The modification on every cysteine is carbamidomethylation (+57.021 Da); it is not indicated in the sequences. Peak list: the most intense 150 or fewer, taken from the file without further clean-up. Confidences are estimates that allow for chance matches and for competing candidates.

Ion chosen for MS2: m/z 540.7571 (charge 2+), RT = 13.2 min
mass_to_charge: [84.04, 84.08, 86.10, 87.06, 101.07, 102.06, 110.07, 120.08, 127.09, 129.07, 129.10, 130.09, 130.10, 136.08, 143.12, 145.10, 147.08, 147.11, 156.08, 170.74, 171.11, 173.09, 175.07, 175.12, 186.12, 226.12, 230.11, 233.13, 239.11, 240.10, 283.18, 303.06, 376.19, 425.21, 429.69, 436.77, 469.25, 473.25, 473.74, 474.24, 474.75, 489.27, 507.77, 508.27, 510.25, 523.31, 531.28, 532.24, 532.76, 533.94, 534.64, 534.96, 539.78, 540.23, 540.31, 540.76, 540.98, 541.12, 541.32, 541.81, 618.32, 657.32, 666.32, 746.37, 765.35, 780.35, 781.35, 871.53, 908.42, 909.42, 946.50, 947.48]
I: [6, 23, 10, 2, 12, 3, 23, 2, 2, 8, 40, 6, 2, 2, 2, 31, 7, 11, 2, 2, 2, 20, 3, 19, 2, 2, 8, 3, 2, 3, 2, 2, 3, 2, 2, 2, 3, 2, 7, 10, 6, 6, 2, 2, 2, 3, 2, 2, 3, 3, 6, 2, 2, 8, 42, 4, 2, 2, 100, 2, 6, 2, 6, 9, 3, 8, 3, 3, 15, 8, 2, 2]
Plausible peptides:
* TAGANFNNGSK, 99%
PTMs: none; Molecular formula: C44H69N15O17; Mass error: +0.1 ppm; Share of listed intensity explained: 33%; Observed mass: 1079.500 Da; Order not shown by the fragments: T1-A2, F6-S10
Labelled peaks: 84.08 = immonium K-NH3, 87.06 = immonium N, 120.08 = immonium F, 129.10 = y1-H2O, 130.09 = y1-NH3, 130.10 = y1-H2O+i, 145.10 = a2, 147.11 = y1, 173.09 = b2, 230.11 = b3, 532.24 = precursor-NH3(2+), 666.32 = y6, 780.35 = y7, 781.35 = y7+i, 908.42 = y9, 909.42 = y9+i
Apparently also in the isolation window: STM(+15.99)QELNSR [z=2] - 175.12 = y1, 376.19 = y3, 489.27 = y4, 618.32 = y5, 746.37 = y6

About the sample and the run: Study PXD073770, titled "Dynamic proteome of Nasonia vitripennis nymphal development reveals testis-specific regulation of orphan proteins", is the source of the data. Species: Nasonia vitripennis. Proteolysis was carried out with trypsin. Measured on Q Exactive HF.